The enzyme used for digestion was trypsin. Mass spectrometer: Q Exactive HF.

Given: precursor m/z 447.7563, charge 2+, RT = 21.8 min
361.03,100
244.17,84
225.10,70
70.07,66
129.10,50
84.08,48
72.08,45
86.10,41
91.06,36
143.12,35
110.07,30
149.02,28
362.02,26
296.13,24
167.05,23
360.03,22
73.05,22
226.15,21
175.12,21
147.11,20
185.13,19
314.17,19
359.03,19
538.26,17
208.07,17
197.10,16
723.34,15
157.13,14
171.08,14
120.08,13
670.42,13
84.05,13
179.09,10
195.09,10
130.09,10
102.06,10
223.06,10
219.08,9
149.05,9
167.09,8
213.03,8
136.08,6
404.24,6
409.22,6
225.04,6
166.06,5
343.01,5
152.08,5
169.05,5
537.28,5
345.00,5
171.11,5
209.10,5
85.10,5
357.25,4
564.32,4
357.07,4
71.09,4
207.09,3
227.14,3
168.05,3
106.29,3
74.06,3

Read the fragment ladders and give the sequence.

In neutral form, the 2+ precursor at m/z 447.7563 has a mass of 893.498 Da.

y ladder (C-terminus first), start = water + proton (19.018):
y1 147.11: +128.09 = K
y2 244.17: +97.06 = P
y3 357.25: +113.08 = L/I
y? 670.42: +313.17 = unidentified residues
The last y ion falls 224.09 short of MH+, which corresponds to a gap that could be H + S

b-ion ladder, read starting at the N-terminus, from a single proton (1.007):
b2 225.10: +224.09 = a gap that could be H + S
b3 296.13: +71.03 = A
b4 409.22: +113.09 = L/I
b5 538.26: +129.04 = E
From the final b ion to the whole peptide (MH+ minus water): 338.23 = unidentified residues

From these steps alone: [224.09]ALELPK. L = Leu or Ile.

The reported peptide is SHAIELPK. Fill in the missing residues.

224.09: SH, 224.091 by calculation
Calculated mass 893.497 Da; observed 893.498 Da.

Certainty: 0.99
Peak annotations: 70.07 imm(P); 84.05 imm(E-H2O); 84.08 imm(K-NH3); 86.10 imm(L/I); 102.06 imm(E); 110.07 imm(H); 129.10 y1-H2O; 130.09 y1-NH3; 147.11 y1; 197.10 a2; 207.09 b2-H2O; 225.10 b2; 226.15 y2-H2O; 227.14 y2-NH3; 244.17 y2; 296.13 b3; 314.17 int AIE; 357.25 y3; 404.24 y7++; 409.22 b4; 538.26 b5; 670.42 y6